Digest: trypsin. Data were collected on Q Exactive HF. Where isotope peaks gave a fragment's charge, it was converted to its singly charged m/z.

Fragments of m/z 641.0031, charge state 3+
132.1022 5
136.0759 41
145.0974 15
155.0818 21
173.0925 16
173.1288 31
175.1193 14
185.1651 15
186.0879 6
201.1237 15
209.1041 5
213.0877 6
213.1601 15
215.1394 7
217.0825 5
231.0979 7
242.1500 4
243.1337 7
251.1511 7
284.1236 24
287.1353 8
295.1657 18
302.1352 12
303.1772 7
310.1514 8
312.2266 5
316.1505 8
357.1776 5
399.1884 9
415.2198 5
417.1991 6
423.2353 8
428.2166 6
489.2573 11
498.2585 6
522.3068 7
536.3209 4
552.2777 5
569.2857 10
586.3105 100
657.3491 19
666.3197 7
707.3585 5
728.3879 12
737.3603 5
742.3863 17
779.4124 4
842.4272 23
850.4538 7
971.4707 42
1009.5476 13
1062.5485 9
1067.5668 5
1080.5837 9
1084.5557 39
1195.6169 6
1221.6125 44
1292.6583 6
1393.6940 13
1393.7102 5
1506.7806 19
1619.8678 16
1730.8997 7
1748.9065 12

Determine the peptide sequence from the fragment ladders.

With a charge of 3+, the precursor at m/z 641.0031 amounts to 1919.987 Da as a neutral molecule.

The y-ion series, read from the C-terminus, with a start of 19.018 (water plus a proton):
y1 175.1193: +156.1015 = R
y 303.1772: +128.0579 = a gap that fits Q, or A + G (order open)
y 489.2573: +186.0801 = W
y 586.3105: +97.0532 = P
y 657.3491: +71.0386 = A
y 728.3879: +71.0388 = A
y 842.4272: +114.0393 = N
y 971.4707: +129.0435 = E
y 1084.5557: +113.0850 = L/I
y 1221.6125: +137.0568 = H
y 1292.6583: +71.0458 = A
y 1393.6940: +101.0357 = T
y 1506.7806: +113.0866 = L/I
y 1619.8678: +113.0872 = L/I
y 1748.9065: +129.0387 = E
Step from the final y ion to the whole peptide (MH+): 172.09 = a gap that fits A + T (order open)

b-ion ladder, read starting at the N-terminus, from a single proton (1.007):
b2 173.0925: +172.0852 = a gap that fits A + T (order open)
b3 302.1352: +129.0427 = E
b4 415.2198: +113.0846 = L/I

These singly charged ions give only part of the sequence: {172.0852}ELLTAHLENAAPW{128.0579}R. Leu and Ile weigh the same, so both are written L.

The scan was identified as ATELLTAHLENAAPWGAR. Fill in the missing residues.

The gap of 172.0852 is AT, calculated 172.085.
The gap of 128.0579 is GA, calculated 128.059.
Total: 1919.985 Da calculated, 1919.987 Da from the precursor.

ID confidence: secure, 99%
Fragment matches:
- 145.0974: a2
- 155.0818: b2-H2O
- 173.0925: b2
- 175.1193: y1
- 186.0879: internal NA
- 209.1041: internal AH
- 213.0877: internal TE-H2O
- 215.1394: internal LT
- 231.0979: internal TE
- 243.1337: internal EL
- 251.1511: internal HL
- 284.1236: b3-H2O
- 302.1352: b3
- 303.1772: y3
- 310.1514: internal TAH
- 357.1776: internal LEN
- 415.2198: b4
- 423.2353: internal LTAH
- 428.2166: internal LENA
- 489.2573: y4
- 569.2857: y5-NH3
- 586.3105: y5
- 657.3491: y6
- 728.3879: y7
- 842.4272: y8
- 971.4707: y9
- 1084.5557: y10
- 1221.6125: y11
- 1292.6583: y12
- 1393.6940: y13
- 1506.7806: y14
- 1619.8678: y15
- 1730.8997: y16-H2O
- 1748.9065: y16